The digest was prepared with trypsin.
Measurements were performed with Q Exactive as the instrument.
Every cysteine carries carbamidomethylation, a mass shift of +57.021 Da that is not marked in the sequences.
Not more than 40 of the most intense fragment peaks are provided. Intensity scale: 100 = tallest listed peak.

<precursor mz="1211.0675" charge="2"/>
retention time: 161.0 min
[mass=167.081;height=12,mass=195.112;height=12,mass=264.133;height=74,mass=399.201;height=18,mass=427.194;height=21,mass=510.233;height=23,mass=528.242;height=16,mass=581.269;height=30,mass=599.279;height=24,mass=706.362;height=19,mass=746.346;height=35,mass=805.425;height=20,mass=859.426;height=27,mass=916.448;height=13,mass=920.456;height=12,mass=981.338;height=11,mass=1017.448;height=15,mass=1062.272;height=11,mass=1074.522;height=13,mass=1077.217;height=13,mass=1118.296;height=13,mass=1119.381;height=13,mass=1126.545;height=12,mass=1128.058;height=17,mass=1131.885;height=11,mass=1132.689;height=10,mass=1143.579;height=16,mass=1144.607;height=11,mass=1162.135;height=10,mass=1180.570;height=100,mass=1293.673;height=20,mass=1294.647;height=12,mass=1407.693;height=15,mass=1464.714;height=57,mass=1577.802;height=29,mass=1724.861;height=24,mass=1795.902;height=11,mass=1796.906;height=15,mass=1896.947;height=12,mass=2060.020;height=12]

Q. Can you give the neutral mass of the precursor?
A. That works out to 2420.120 Da: (m/z − 1.00728) × 2.

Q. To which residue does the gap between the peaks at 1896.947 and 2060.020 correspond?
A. Gap 163.073: tyrosine (Y), residue mass 163.063.

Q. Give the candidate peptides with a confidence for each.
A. S[Phospho]PPYTAFLGNLPYDVTEESIK [0.99]

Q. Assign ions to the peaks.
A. 167.081 = b2-H3PO4, 195.112 = PP internal, 264.133 = b3-H3PO4, 427.194 = b4-H3PO4, 528.242 = b5-H3PO4, 599.279 = b6-H3PO4, 706.362 = y6, 746.346 = b7-H3PO4, 805.425 = y7, 859.426 = b8-H3PO4, 916.448 = b9-H3PO4, 920.456 = y8, 1143.579 = b11-H3PO4, 1180.570 = y10, 1407.693 = y12, 1464.714 = y13, 1577.802 = y14, 1724.861 = y15, 1795.902 = y16, 1796.906 = y16 M+1, 1896.947 = y17, 2060.020 = y18